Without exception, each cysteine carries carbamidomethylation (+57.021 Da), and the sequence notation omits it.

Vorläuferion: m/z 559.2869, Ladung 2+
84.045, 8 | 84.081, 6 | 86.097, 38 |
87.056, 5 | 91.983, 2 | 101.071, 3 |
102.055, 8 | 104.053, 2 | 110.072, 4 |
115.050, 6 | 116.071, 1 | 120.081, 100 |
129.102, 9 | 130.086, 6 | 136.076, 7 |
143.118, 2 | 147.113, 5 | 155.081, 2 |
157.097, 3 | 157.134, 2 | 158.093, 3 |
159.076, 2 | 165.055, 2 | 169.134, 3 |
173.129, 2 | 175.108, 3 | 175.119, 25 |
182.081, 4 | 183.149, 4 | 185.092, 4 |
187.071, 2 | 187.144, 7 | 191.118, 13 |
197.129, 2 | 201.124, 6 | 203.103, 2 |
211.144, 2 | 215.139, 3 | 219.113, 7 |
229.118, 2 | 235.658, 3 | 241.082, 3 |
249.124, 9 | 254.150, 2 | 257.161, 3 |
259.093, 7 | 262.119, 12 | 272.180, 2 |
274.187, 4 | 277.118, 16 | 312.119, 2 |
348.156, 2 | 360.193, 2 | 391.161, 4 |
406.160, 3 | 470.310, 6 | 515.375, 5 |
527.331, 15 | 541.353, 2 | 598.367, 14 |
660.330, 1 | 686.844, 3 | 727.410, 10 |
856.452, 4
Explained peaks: 175.119 (y1 +R), 274.187 (y2 +V), 470.310 (y4 +PV), 527.331 (y5 +G), 598.367 (y6 +A), 727.410 (y7 +E), 856.452 (y8 +E), 115.050 (b1 +[+43.0058]-A), 262.119 (b2 +F), 391.161 (b3 +E), 158.093 (y1-NH3), 257.161 (y2-NH3), 87.056 (a1), 155.081 (int. GP), 169.134 (int. PV-CO), 197.129 (int. PV), 241.082 (int. EE-H2O), 249.124 (int. FE-CO), 254.150 (int. GPV), 259.093 (int. EE), 277.118 (int. FE), 406.160 (int. FEE), 84.045 (imm E-H2O), 102.055 (imm E), 120.081 (imm F)
Top hit: [+43.0058]-AFEEAGPVVR - 90%
Calculated mass: 1116.5564 Da; Precursor error: +2.6 ppm; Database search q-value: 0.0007; Stretches of unproven order: P7-V8

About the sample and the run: Digest: trypsin. Mass spectrometer Q Exactive, fragmentation HCD.